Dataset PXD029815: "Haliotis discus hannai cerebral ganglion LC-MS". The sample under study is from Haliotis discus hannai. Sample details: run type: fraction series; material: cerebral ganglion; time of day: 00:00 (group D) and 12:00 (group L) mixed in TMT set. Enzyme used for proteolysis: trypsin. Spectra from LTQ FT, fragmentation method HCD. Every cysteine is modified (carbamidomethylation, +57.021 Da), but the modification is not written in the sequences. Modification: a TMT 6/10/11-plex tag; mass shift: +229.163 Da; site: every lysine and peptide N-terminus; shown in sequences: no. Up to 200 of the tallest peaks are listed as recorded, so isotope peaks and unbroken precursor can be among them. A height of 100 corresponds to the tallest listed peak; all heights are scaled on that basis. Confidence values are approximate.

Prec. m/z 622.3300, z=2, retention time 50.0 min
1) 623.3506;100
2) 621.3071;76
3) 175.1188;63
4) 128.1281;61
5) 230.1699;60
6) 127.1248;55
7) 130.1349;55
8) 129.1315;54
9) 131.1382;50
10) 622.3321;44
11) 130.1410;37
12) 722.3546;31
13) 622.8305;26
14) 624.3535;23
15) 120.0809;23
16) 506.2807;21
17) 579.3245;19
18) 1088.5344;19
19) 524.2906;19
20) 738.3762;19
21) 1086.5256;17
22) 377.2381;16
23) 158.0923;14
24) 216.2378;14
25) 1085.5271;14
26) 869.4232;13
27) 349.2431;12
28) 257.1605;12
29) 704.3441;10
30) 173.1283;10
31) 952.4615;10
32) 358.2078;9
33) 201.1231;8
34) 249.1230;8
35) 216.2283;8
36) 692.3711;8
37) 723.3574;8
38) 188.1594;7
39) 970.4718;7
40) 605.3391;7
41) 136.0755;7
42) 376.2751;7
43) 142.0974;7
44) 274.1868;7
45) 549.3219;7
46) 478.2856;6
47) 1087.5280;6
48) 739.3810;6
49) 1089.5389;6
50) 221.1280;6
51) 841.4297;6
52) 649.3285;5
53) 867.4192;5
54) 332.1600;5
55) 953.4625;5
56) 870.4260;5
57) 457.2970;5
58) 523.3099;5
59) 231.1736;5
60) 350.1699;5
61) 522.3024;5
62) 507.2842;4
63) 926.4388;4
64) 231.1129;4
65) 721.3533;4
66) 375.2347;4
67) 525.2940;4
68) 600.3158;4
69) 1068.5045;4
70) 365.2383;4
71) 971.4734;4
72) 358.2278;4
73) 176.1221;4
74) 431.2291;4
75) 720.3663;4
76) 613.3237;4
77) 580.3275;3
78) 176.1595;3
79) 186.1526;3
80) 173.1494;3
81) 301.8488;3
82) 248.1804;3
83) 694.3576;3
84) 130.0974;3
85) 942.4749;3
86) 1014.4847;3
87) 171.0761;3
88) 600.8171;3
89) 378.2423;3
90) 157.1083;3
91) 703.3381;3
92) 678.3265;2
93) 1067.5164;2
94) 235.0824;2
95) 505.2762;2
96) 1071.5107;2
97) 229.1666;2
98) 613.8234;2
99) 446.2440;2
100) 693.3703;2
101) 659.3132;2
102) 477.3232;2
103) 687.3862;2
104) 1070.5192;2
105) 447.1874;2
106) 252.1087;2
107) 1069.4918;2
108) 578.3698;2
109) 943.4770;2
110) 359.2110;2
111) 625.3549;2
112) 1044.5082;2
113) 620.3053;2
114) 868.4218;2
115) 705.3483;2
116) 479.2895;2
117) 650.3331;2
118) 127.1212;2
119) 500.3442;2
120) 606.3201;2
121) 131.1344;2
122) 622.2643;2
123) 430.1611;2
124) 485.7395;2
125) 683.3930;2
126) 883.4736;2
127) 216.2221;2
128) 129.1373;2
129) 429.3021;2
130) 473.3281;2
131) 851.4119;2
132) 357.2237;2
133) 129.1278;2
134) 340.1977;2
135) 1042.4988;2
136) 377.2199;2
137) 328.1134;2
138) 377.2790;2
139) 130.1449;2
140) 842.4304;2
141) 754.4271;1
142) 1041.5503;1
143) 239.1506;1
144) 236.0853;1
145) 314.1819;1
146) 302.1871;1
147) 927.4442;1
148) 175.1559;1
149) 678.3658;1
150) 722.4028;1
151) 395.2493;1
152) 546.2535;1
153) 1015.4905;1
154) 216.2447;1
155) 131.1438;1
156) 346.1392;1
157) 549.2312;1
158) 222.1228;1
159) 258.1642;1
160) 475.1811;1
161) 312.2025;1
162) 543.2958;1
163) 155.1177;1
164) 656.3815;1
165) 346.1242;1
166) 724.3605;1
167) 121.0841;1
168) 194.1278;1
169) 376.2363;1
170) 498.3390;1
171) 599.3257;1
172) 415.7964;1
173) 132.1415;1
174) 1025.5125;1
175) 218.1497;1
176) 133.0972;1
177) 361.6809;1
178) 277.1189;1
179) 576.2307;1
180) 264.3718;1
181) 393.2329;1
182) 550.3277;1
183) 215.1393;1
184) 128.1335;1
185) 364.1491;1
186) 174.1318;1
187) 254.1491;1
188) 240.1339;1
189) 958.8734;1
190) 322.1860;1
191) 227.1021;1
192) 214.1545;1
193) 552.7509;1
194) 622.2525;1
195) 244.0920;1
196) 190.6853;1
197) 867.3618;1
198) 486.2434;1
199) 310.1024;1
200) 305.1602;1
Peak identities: 120.0809 = imm. F; 121.0841 = imm. F iso1; 127.1212 = tag reporter; 127.1248 = tag reporter; 128.1281 = tag reporter; 128.1335 = tag reporter; 129.1278 = tag reporter; 129.1315 = tag reporter; 129.1373 = tag reporter; 130.1349 = tag reporter; 130.1410 = tag reporter; 130.1449 = tag reporter; 131.1344 = tag reporter; 131.1382 = tag reporter; 131.1438 = tag reporter; 132.1415 = tag reporter iso1; 157.1083 = y1-H2O; 158.0923 = y1-NH3; 173.1283 = TV-CO internal; 174.1318 = TV-CO internal iso1; 175.1188 = y1; 176.1221 = y1 iso1; 201.1231 = TV internal; 221.1280 = TF-CO internal; 230.1699 = tag ion; 231.1129 = TF-H2O internal; 231.1736 = tag ion iso1; 249.1230 = TF internal; 257.1605 = y2-NH3; 258.1642 = y2-NH3 iso1; 274.1868 = y2; 328.1134 = EN[Deamidated]T-H2O internal; 332.1600 = TFT-H2O internal; 346.1242 = EN[Deamidated]T internal; 346.1392 = N[Deamidated]TF-H2O internal; 349.2431 = a1; 350.1699 = TFT internal; 357.2237 = y3-H2O; 358.2078 = y3-NH3; 359.2110 = y3-NH3 iso1; 364.1491 = N[Deamidated]TF internal; 375.2347 = y3; 376.2363 = y3 iso1; 377.2381 = b1; 378.2423 = b1 iso1; 478.2856 = a2; 479.2895 = a2 iso1; 505.2762 = y4-NH3; 506.2807 = b2; 507.2842 = b2 iso1; 522.3024 = y4; 605.3391 = y5-H2O; 606.3201 = y5-NH3; 613.3237 = precursor-H2O++; 613.8234 = precursor-H2O++ iso1; 622.3321 = precursor++; 622.8305 = precursor++ iso1; 694.3576 = a4; 704.3441 = b4-H2O; 705.3483 = b4-H2O iso1; 720.3663 = y6-H2O; 721.3533 = y6-NH3; 722.3546 = b4; 723.3574 = b4 iso1; 724.3605 = b4 iso2; 738.3762 = y6; 739.3810 = y6 iso1; 841.4297 = a5; 842.4304 = a5 iso1; 851.4119 = b5-H2O; 867.4192 = y7; 868.4218 = y7 iso1; 869.4232 = b5; 870.4260 = b5 iso1; 942.4749 = a6; 943.4770 = a6 iso1; 952.4615 = b6-H2O; 953.4625 = b6-H2O iso1; 970.4718 = b6; 971.4734 = b6 iso1
Best candidate: FEN[Deamidated]TFTVR
P(correct): 95%
Competing matches: -
Modifications: deamidation on N3 | Share of listed intensity explained: 62% | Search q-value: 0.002 | Neutral mass: 1242.645 Da | Stretches of unproven order: N3-T4